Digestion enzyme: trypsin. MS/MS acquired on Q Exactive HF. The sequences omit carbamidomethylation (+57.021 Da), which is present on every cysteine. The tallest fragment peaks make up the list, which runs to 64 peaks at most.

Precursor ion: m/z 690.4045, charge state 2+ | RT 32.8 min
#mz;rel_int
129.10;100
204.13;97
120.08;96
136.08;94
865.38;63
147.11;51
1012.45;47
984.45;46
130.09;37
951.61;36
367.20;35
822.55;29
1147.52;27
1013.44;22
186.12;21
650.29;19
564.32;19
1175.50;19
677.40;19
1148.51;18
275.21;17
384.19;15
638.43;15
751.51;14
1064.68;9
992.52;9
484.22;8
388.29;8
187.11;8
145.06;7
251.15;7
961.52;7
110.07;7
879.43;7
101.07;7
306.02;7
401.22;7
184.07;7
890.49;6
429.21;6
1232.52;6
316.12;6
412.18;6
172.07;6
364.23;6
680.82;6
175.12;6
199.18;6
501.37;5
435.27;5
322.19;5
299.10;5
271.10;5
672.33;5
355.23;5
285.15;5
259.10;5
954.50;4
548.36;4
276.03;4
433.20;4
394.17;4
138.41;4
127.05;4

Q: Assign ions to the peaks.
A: 110.07 is imm. H; 127.05 is b2-H2O; 129.10 is y1-H2O; 130.09 is y1-NH3; 145.06 is b2; 147.11 is y1; 184.07 is b3-H2O; 259.10 is internal SGN; 275.21 is y2; 285.15 is internal GNL; 299.10 is b4-NH3; 316.12 is b4; 322.19 is internal AIH; 364.23 is internal IHI; 388.29 is y3; 401.22 is a5; 412.18 is b5-NH3; 429.21 is b5; 435.27 is internal AIHI; 501.37 is y4; 638.43 is y5; 751.51 is y6; 822.55 is y7; 879.43 is b9; 951.61 is y8; 992.52 is b10; 1064.68 is y9

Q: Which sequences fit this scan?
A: GSGNLEAIHIIKK
Estimated confidence: 99%

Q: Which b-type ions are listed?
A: b2, b4, b5, b9 and b10.

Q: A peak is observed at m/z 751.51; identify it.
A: What appears at m/z 751.51 is y6, namely the last 6 residues (IHIIKK), charge 1+.